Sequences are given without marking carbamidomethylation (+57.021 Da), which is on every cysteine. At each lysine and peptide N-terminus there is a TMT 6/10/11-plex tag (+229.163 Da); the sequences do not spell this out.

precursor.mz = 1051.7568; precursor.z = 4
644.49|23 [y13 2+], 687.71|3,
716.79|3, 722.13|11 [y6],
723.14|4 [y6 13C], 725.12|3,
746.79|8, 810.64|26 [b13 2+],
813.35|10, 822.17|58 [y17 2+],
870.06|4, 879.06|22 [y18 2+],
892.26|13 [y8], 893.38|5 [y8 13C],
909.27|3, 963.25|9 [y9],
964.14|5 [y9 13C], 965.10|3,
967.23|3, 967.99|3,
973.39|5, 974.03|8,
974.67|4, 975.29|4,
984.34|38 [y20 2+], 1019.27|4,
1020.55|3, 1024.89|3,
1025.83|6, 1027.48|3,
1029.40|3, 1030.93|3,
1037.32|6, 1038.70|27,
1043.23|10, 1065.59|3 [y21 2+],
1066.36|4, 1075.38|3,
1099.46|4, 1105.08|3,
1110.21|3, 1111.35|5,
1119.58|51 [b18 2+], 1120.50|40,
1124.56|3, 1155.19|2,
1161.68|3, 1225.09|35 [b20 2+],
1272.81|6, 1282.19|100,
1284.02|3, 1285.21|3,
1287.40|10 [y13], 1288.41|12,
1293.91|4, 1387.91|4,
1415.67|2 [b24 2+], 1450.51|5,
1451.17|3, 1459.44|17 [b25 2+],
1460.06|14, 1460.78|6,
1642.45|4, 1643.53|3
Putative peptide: GLVPLHWADDDGNPTEQYPLNPNGSPGGIAGICSQDGR
Match probability: 0.90
Chemical formula: C178[13C]4H276N51[15N]O61S | Monoisotopic mass: 4202.9919 Da | Precursor mass error: +1.5 ppm | Explained intensity: 47% | Bonds covered: 10 of 37 | Order taken from the database: G1-N13, P14-Q17, P19-L20, P22-G24, P26-I29, G31-I32, C33-R38

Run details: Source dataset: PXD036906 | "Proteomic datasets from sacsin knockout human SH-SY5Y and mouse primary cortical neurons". The sample under study is from Mus musculus. Digestion enzyme: trypsin. Precursor fragmentation: CID. Low-resolution MS/MS; allow 0.5 m/z on fragment masses.